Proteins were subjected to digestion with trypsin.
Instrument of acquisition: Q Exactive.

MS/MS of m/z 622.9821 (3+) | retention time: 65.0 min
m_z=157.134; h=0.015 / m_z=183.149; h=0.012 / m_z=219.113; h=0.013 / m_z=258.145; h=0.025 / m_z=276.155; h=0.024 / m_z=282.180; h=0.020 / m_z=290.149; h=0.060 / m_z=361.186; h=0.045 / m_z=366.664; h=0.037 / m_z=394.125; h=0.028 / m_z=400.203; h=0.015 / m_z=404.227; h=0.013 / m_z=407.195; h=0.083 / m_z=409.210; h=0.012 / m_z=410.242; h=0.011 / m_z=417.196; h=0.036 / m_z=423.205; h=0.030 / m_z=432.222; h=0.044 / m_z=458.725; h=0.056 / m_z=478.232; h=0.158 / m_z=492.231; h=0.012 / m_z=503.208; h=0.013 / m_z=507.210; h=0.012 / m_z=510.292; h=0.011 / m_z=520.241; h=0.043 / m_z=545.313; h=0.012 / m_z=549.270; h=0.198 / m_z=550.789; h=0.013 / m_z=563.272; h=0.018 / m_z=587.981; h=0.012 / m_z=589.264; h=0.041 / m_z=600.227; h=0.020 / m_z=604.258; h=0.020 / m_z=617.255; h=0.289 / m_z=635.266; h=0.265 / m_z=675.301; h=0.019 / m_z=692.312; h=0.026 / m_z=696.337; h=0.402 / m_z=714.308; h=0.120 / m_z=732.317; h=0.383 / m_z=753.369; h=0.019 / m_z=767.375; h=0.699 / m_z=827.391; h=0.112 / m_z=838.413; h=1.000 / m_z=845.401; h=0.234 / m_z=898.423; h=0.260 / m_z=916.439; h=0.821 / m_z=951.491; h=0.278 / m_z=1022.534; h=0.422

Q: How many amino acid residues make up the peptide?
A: Peptide length = 17 residues.

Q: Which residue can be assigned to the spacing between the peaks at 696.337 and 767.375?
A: A difference of 71.038 is observed; it matches alanine (A), residue mass 71.037.

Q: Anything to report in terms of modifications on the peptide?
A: No reportable modification.

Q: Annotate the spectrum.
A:
* 276.155 = y2+ +EK
* 407.195 = y3+ +M
* 478.232 = y4+ +A
* 549.270 = y5+ +A
* 696.337 = y6+ +F
* 767.375 = y7+ +A
* 838.413 = y8+ +A
* 951.491 = y9+ +I
* 1022.534 = y10+ +A
* 520.241 = b4+
* 635.266 = b5+ +D
* 732.317 = b6+ +P
* 845.401 = b7+ +I
* 916.439 = b8+ +A
* 258.145 = y2-H2O+
* 503.208 = b4-NH3+
* 617.255 = b5-H2O+
* 714.308 = b6-H2O+
* 827.391 = b7-H2O+
* 898.423 = b8-H2O+
* 219.113 = int AF
* 282.180 = int PIA
* 290.149 = int AAF
* 361.186 = int AAFA
* 394.125 = int YDD
* 507.210 = int LYDD

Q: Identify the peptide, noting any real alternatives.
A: QLYDDPIAIAAFAAMEK (confidence 99%)

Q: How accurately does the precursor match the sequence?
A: Compared with the calculated m/z (622.9817), the error amounts to +0.6 ppm.

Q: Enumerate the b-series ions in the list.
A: b4, b5, b6, b7 and b8.

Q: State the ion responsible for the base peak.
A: That peak, m/z 838.413, is y8+: the last 8 residues (AAFAAMEK), charge 1+.